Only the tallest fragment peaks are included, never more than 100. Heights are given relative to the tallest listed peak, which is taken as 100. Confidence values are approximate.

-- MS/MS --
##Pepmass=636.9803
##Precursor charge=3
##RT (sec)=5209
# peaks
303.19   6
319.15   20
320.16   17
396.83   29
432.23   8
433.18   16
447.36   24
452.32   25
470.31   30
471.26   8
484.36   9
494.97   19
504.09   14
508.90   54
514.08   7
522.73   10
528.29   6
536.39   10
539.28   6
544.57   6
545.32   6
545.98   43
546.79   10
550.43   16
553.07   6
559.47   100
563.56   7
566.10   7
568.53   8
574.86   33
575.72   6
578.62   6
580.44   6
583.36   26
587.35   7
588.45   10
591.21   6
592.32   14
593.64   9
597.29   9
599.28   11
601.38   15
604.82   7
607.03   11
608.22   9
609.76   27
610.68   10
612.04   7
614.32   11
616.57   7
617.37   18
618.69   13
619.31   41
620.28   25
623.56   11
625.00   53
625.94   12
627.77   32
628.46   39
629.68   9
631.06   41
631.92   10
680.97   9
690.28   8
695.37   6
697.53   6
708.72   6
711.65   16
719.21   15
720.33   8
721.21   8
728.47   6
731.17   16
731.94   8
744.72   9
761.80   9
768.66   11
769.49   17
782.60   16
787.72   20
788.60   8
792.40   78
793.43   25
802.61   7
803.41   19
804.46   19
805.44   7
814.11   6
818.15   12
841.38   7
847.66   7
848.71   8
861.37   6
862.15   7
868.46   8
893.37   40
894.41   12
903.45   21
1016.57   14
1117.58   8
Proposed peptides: {"M[Oxidation]REIEEVLTPEM[Oxidation]LMR": "80%", "M[Oxidation]REIEEVLTPEMLM[Oxidation]R": "15%"}
Taxon: Homo sapiens; Measured neutral mass: 1907.919 Da
Ions assigned for the leading candidate: b9^2 559.47, y6 792.40, b8^2 508.90, prec-H2O^3 631.06, y7 893.37, y6^2 396.83, b7^2 452.32, y6 M+1 793.43, y7^2 447.36, b7 903.45, y13^2 803.41, b3 433.18, y8^2 504.09, b8 1016.57, y7 M+1 894.41, b9 1117.58, b13^2 802.61, y5 695.37, b4-H2O 528.29

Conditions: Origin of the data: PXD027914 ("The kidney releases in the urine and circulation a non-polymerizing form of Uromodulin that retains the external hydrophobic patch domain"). Species sampled: Homo sapiens. Sample conditions: method: Orbitrap Fusion Lumos, trypsin digest, CID. Digestion of the proteins employed trypsin. Fragment ions were generated by CID. Fragment masses are of low resolution, good to about 0.5 m/z.